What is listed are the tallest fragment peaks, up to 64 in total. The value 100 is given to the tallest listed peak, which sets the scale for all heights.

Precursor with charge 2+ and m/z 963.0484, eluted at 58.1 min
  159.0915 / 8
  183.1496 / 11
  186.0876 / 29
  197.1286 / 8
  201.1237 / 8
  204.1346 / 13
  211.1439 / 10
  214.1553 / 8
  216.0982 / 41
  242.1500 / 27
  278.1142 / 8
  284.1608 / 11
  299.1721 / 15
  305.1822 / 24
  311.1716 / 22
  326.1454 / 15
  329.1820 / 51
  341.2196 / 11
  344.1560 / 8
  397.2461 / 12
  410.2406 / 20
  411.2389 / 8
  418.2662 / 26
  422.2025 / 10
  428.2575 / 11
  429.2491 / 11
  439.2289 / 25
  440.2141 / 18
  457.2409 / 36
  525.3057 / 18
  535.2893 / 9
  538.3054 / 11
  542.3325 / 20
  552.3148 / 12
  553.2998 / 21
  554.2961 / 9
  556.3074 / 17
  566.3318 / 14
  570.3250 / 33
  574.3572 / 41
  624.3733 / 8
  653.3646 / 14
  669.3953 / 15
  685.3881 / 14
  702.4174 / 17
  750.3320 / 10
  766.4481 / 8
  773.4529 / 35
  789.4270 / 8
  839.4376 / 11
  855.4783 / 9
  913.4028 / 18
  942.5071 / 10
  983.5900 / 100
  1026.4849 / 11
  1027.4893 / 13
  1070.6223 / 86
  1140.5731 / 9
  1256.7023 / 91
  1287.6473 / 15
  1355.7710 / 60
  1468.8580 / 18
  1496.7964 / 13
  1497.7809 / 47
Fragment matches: 204.13 y2 | 305.18 y3 | 418.27 y4 | 574.36 y6 | 702.42 y7 | 773.45 y8 | 983.59 y10 | 1070.62 y11 | 1256.70 y12 | 1355.77 y13 | 1468.86 y14 | 242.15 b3 | 329.18 b4 | 457.24 b5 | 570.33 b6 | 669.40 b7 | 855.48 b8 | 942.51 b9 | 685.39 y7-NH3 | 311.17 b4-H2O | 439.23 b5-H2O | 440.21 b5-NH3 | 552.31 b6-H2O | 553.30 b6-NH3 | 214.16 a3 | 429.25 a5 | 542.33 a6 | 183.15 int(PI-CO) | 186.09 int(QG) | 201.12 int(IS) | 211.14 int(PI) | 216.10 int(SQ) | 341.22 int(QIV) | 410.24 int(PIAQ) | 566.33 int(PIAQGV) | 159.09 imm. W
Peptide: AGISQIVWSPIAQGVLTGK 0.99
PTMs: none; Error: +2.1 ppm; Explained intensity: 74%; Cleavages seen: 13 of 18; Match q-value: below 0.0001; Protein match: Potassium channel beta chain (FRAAL5130, Q0RFH3); Residues: 198-216; Organism: Frankia alni; Measured neutral mass: 1924.082 Da

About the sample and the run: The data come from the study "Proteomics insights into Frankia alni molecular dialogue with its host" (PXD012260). The analysed material came from Frankia alni ACN14a. Sample conditions: strain: ACN14a. The proteins underwent trypsin digestion. MS instrument: Q Exactive.